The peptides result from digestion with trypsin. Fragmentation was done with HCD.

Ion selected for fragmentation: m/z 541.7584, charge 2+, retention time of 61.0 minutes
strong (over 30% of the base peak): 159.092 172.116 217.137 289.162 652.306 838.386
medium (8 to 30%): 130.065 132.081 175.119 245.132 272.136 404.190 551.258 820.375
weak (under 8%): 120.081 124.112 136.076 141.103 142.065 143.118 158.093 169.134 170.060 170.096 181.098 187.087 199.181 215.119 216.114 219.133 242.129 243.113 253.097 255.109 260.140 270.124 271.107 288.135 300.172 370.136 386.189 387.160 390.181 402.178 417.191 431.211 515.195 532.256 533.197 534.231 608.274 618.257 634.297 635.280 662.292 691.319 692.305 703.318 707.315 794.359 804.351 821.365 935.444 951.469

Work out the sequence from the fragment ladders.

Precursor at m/z 541.7584 and 2+, hence neutral mass 1081.502 Da.

Starting from water plus a proton (19.018), the y series reads from the C-terminus:
y1 175.119: +156.101 = R
y2 289.162: +114.043 = N
y3 404.190: +115.028 = D
y4 551.258: +147.068 = F
y5 652.306: +101.048 = T
y6 838.386: +186.080 = W
y7 951.469: +113.083 = L/I
MH+ - last y ion: 131.04 = M

b series, read from the N-terminus, beginning at a proton (1.007):
b2 245.132: +244.125 = perhaps F + P, or L/I + M (order unknown)
b3 431.211: +186.079 = W
b4 532.256: +101.045 = T
b6 794.359: +262.103 = perhaps D + F (order unknown)
The last b ion falls 270.14 short of MH+ minus water, which corresponds to perhaps N + R (order unknown)

The peptide comes out as MLWTFDNR, calculated mass 1081.502 Da. These steps cannot tell L from I.

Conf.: 99%
Marked peaks:
175.119	y1
289.162	y2
404.190	y3
551.258	y4
652.306	y5
838.386	y6
951.469	y7
245.132	b2
431.211	b3
532.256	b4
794.359	b6
158.093	y1-NH3
272.136	y2-NH3
387.160	y3-NH3
534.231	y4-NH3
634.297	y5-H2O
635.280	y5-NH3
820.375	y6-H2O
821.365	y6-NH3
217.137	a2
260.140	int(WT-CO)
270.124	int(WT-H2O)
288.135	int(WT)
300.172	int(LW)
120.081	immonium F
159.092	immonium W